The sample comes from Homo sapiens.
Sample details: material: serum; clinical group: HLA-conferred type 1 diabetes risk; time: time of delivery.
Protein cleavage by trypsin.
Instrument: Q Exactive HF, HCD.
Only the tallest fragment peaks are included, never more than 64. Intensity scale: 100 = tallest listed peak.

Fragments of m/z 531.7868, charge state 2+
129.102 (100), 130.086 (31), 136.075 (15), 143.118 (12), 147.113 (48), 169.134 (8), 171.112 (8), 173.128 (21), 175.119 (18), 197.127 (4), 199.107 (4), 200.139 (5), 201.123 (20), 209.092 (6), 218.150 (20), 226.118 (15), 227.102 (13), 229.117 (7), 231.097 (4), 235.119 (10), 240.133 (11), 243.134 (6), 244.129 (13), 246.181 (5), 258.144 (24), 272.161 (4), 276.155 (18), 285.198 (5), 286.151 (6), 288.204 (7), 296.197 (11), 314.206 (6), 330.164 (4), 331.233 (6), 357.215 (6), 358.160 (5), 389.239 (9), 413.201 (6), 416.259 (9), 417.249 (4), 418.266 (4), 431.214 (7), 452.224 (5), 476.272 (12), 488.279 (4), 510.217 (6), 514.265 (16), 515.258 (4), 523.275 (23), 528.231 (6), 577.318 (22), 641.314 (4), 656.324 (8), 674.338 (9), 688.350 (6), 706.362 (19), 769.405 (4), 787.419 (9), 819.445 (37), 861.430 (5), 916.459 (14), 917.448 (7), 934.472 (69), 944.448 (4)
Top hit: KDLETSLEK
Confidence in the match: confident, 99%
Precursor mass error: -1.3 ppm
Explained intensity: 72%
Bond coverage: 8 of 8
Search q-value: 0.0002
Protein: Disintegrin and metalloproteinase domain-containing protein 12 (ADAM12, O43184)
Species: Homo sapiens
Precursor neutral mass: 1061.559 Da
Order taken from the database: none
Peak assignments:
129.102 100 y1-H2O
130.086 31 y1-NH3
136.075 15 unassigned
143.118 12 unassigned
147.113 48 y1
169.134 8 unassigned
171.112 8 unassigned
173.128 21 int SL-CO
175.119 18 unassigned
197.127 4 unassigned
199.107 4 unassigned
200.139 5 unassigned
201.123 20 int SL
209.092 6 unassigned
218.150 20 unassigned
226.118 15 b2-H2O
227.102 13 b2-NH3
229.117 7 int DL
231.097 4 int ET
235.119 10 b4-NH3^2+
240.133 11 unassigned
243.134 6 int LE
244.129 13 b2
246.181 5 unassigned
258.144 24 y2-H2O
272.161 4 unassigned
276.155 18 y2
285.198 5 unassigned
286.151 6 unassigned
288.204 7 unassigned
296.197 11 unassigned
314.206 6 unassigned
330.164 4 int SLE
331.233 6 unassigned
357.215 6 b3
358.160 5 int DLE
389.239 9 y3
413.201 6 unassigned
416.259 9 unassigned
417.249 4 unassigned
418.266 4 unassigned
431.214 7 int LETS
452.224 5 unassigned
476.272 12 y4
488.279 4 unassigned
510.217 6 unassigned
514.265 16 unassigned
515.258 4 unassigned
523.275 23 prec-NH3^2+
528.231 6 unassigned
577.318 22 y5
641.314 4 unassigned
656.324 8 b6-H2O
674.338 9 b6
688.350 6 y6-H2O
706.362 19 y6
769.405 4 b7-H2O
787.419 9 b7
819.445 37 y7
861.430 5 unassigned
916.459 14 b8
917.448 7 y8-NH3
934.472 69 y8
944.448 4 unassigned